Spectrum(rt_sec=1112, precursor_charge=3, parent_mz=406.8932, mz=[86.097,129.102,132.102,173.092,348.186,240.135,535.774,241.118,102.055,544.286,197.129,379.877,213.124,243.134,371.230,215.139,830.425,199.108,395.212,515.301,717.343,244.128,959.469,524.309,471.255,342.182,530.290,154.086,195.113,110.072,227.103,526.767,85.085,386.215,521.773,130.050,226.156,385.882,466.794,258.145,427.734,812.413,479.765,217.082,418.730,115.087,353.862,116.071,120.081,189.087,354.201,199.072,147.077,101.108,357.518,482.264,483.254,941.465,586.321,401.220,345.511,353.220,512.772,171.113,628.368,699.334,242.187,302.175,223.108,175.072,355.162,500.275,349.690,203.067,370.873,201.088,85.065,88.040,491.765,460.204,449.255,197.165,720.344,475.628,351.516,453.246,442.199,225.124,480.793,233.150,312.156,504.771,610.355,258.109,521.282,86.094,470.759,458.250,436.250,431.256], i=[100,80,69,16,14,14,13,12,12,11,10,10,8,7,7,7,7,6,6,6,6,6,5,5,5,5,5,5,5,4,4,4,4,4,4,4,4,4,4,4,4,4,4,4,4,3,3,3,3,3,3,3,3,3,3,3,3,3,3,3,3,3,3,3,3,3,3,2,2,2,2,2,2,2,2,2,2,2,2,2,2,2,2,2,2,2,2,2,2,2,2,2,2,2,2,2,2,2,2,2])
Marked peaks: 132.10 -> y1, 720.34 -> y6, 258.15 -> b2, 371.23 -> b3, 628.37 -> b5, 436.25 -> b7^2, 479.77 -> b8^2, 544.29 -> b9^2, 243.13 -> y2-18, 830.43 -> y7-18, 240.14 -> b2-18, 241.12 -> b2-17, 353.22 -> b3-18, 354.20 -> b3-17, 610.36 -> b5-18, 427.73 -> b7-17^2, 470.76 -> b8-18^2, 471.26 -> b8-17^2, 535.77 -> b9-17^2, 101.11 -> a1, 401.22 -> prec-17^3, 175.07 -> DS-28 internal, 189.09 -> SE-28 internal, 199.07 -> SE-18 internal, 203.07 -> DS internal, 217.08 -> SE internal, 242.19 -> IK internal, 244.13 -> KD internal, 460.20 -> EKDS internal, 500.28 -> EIKE internal, 86.10 -> imm. L/I, 88.04 -> imm. D, 102.06 -> imm. E
Candidate: KEIKEKDSEL 99%
PTMs: none; Molecular formula: C52H91N13O20; Precursor error: +6.1 ppm; Intensity explained: 49%; Bond coverage: 7 of 9; Protein: Structural maintenance of chromosomes protein 1A (SMC1A, Q14683); Location: 282-291; Organism: Homo sapiens; Measured neutral mass: 1217.658 Da; Order not fixed by the main ion series: K1-E2, K6-D7

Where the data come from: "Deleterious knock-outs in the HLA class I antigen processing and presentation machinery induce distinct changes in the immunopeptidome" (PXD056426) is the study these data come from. The biological source of the sample is Homo sapiens. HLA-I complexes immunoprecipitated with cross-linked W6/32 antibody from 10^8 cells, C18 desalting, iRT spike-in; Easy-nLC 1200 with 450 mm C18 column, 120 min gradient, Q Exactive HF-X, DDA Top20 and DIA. Conditions of this sample: strain: HAP1; material: cultured cells; extract: HLA class I immunopeptides (W6/32 immunoprecipitation). Prep note: protease digestion skipped. Fragment ions were generated by HCD.